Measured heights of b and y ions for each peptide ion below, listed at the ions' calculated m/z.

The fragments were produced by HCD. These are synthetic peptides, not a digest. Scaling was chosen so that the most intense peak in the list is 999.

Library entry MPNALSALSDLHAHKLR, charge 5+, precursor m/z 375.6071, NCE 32
175.1190 / 430 <y1>, 208.6526 / 20 <y3^2+>, 229.1005 / 100 <b2>, 277.1821 / 30 <y4^2+>, 288.2030 / 140 <y2>, 292.1838 / 30 <y7^3+>, 312.7007 / 50 <y5^2+>, 343.1435 / 490 <b3>, 359.5368 / 30 <y9^3+>, 381.2301 / 579 <y6^2+>
397.2315 / 30 <y10^3+>, 414.1806 / 779 <b4>, 416.2980 / 240 <y3>, 437.7721 / 470 <y7^2+>, 495.2856 / 260 <y8^2+>, 527.2646 / 50 <b5>, 538.8016 / 999 <y9^2+>, 553.3569 / 500 <y4>, 595.3436 / 440 <y10^2+>, 624.3940 / 769 <y5>
630.8622 / 50 <y11^2+>, 761.4529 / 270 <y6>, 874.5370 / 40 <y7>, 989.5639 / 20 <y8>, 1076.5959 / 30 <y9>

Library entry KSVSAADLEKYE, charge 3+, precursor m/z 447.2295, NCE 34
148.0604 / 337 <y1>, 216.1343 / 54 <b2>, 272.6581 / 27 <b6^2+>, 311.1237 / 378 <y2>, 315.2027 / 148 <b3>, 341.1763 / 94 <y5^2+>, 402.2347 / 162 <b4>, 439.2187 / 580 <y3>, 473.2718 / 999 <b5>, 544.3090 / 324 <b6>
568.2613 / 661 <y4>, 659.3359 / 769 <b7>, 681.3454 / 175 <y5>, 772.4199 / 27 <b8>, 796.3723 / 121 <y6>

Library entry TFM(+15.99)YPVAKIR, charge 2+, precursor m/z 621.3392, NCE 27
175.1190 / 70 <y1>, 249.1234 / 160 <b2>, 288.2030 / 40 <y2>, 342.2318 / 60 <y6^2+>, 396.1588 / 270 <b3>, 416.2980 / 40 <y3>, 423.7634 / 20 <y7^2+>, 487.3351 / 50 <y4>, 497.2811 / 440 <y8^2+>, 559.2221 / 60 <b4>
570.8154 / 150 <y9^2+>, 586.4035 / 40 <y5>, 683.4563 / 999 <y6>, 846.5196 / 490 <y7>, 993.5550 / 270 <y8>, 1067.5594 / 20 <b9>

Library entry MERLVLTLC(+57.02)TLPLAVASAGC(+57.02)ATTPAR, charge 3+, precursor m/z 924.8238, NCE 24
175.1190 / 100 <y1>, 261.0904 / 20 <b2>, 343.2088 / 539 <y3>, 444.2565 / 350 <y4>, 478.7835 / 20 <b8^2+>, 496.2349 / 30 <y10^2+>, 531.7535 / 60 <y11^2+>, 545.3042 / 150 <y5>, 558.7988 / 30 <b9^2+>, 581.2877 / 40 <y12^2+>
609.3227 / 110 <b10^2+>, 616.3413 / 120 <y6>, 629.3439 / 70 <b5>, 665.8647 / 110 <b11^2+>, 673.3483 / 20 <y14^2+>, 714.3911 / 80 <b12^2+>, 721.8746 / 340 <y15^2+>, 742.4280 / 80 <b6>, 770.9331 / 90 <b13^2+>, 776.3719 / 230 <y7>
806.4517 / 240 <b14^2+>, 833.3934 / 999 <y8>, 843.4757 / 70 <b7>, 855.9859 / 110 <b15^2+>, 891.5045 / 100 <b16^2+>, 904.4305 / 390 <y9>, 935.0204 / 40 <b17^2+>, 956.5598 / 120 <b8>, 965.4979 / 20 <y19^2+>, 991.4626 / 689 <y10>
999.0497 / 30 <b19^2+>, 1062.4996 / 519 <y11>, 1114.5836 / 40 <b21^2+>, 1116.5905 / 60 <b9>, 1161.5681 / 280 <y12>, 1165.1074 / 60 <b22^2+>, 1215.6313 / 70 <b23^2+>, 1217.6381 / 100 <b10>, 1232.6052 / 110 <y13>, 1330.7222 / 509 <b11>
1442.7421 / 320 <y15>, 1540.8590 / 40 <b13>, 1611.8961 / 40 <b14>, 1710.9645 / 40 <b15>

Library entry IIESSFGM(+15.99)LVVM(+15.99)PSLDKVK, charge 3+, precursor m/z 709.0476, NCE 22
227.1754 / 310 <b2>, 356.2180 / 60 <b3>, 393.7396 / 10 <y7^2+>, 443.2500 / 20 <b4>, 467.2573 / 10 <y8^2+>, 516.7916 / 20 <y9^2+>, 724.8962 / 80 <y13^2+>, 786.4720 / 70 <y7>, 798.4304 / 90 <y14^2+>, 841.9464 / 80 <y15^2+>
885.4625 / 270 <y16^2+>, 933.5074 / 30 <y8>, 949.9838 / 999 <y17^2+>, 994.4914 / 10 <b9>, 1006.5258 / 100 <y18^2+>, 1032.5758 / 40 <y9>

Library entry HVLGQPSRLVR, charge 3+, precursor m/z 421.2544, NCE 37
175.1190 / 734 <y1>, 237.1346 / 347 <b2>, 274.1874 / 41 <y2>, 364.2323 / 143 <y6^2+>, 387.2714 / 82 <y3>, 407.2401 / 20 <b4>, 456.7723 / 245 <y8^2+>, 513.3143 / 999 <y9^2+>, 562.8486 / 489 <y10^2+>, 727.4573 / 82 <y6>
912.5374 / 61 <y8>

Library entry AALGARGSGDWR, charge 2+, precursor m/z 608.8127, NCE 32
143.0815 / 10 <b2>, 175.1190 / 60 <y1>, 361.1983 / 999 <y2>, 540.3253 / 20 <b6>, 677.3002 / 30 <y6>, 856.4272 / 779 <b10>, 1042.5065 / 10 <b11>

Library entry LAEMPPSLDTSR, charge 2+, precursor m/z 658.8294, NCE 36
175.1190 / 110 <y1>, 185.1284 / 549 <b2>, 314.1711 / 420 <b3>, 363.1987 / 170 <y3>, 388.2009 / 180 <y7^2+>, 436.7273 / 480 <y8^2+>, 478.2256 / 40 <y4>, 591.3097 / 40 <y5>, 678.3417 / 120 <y6>, 775.3945 / 420 <y7>
872.4472 / 999 <y8>, 1003.4877 / 120 <y9>, 1132.5303 / 80 <y10>, 1203.5674 / 30 <y11>

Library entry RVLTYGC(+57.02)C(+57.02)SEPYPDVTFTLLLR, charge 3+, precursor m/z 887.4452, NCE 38
175.1190 / 290 <y1>, 369.2609 / 120 <b3>, 470.3085 / 160 <b4>, 514.3712 / 50 <y4>, 615.4188 / 180 <y5>, 633.3719 / 190 <b5>, 690.3933 / 170 <b6>, 762.4872 / 220 <y6>, 850.4240 / 170 <b7>, 863.5349 / 470 <y7>
962.6033 / 440 <y8>, 1010.4547 / 90 <b8>, 1077.6302 / 200 <y9>, 1097.4867 / 70 <b9>, 1174.6830 / 999 <y10>, 1226.5293 / 410 <b10>, 1434.7991 / 290 <y12>, 1486.6454 / 70 <b12>

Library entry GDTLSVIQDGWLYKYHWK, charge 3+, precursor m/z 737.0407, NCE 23
274.1034 / 190 <b3>, 333.1921 / 30 <y2>, 387.1874 / 70 <b4>, 474.2195 / 60 <b5>, 573.2878 / 60 <b6>, 640.8324 / 30 <y9^2+>, 698.3458 / 40 <y10^2+>, 762.3751 / 160 <y11^2+>, 818.9172 / 460 <y12^2+>, 868.4514 / 320 <y13^2+>
911.9674 / 999 <y14^2+>, 924.4727 / 10 <y6>, 968.5094 / 180 <y15^2+>, 1019.0333 / 50 <y16^2+>, 1280.6575 / 10 <y9>

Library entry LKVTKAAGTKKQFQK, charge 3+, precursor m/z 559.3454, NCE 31
147.1128 / 60 <y1>, 242.1863 / 190 <b2>, 275.1714 / 20 <y2>, 341.2547 / 80 <b3>, 422.2398 / 30 <y3>, 518.3009 / 20 <y9^2+>, 550.2984 / 50 <y4>, 553.8195 / 80 <y10^2+>, 617.8669 / 90 <y11^2+>, 668.3908 / 330 <y12^2+>
678.3933 / 60 <y5>, 717.9250 / 999 <y13^2+>, 765.4617 / 70 <b14^2+>, 781.9725 / 130 <y14^2+>, 964.5574 / 30 <y8>, 1035.5946 / 30 <y9>, 1106.6317 / 30 <y10>

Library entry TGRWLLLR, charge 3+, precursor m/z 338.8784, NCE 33
158.0924 / 190 <b3^2+>, 159.0764 / 30 <b2>, 175.1190 / 999 <y1>, 288.2030 / 669 <y2>, 315.1775 / 380 <b3>, 401.2871 / 769 <y3>, 420.7581 / 40 <b7^2+>, 428.7794 / 40 <y6^2+>, 457.2902 / 659 <y7^2+>, 501.2568 / 130 <b4>
514.3712 / 190 <y4>, 614.3409 / 70 <b5>, 700.4504 / 210 <y5>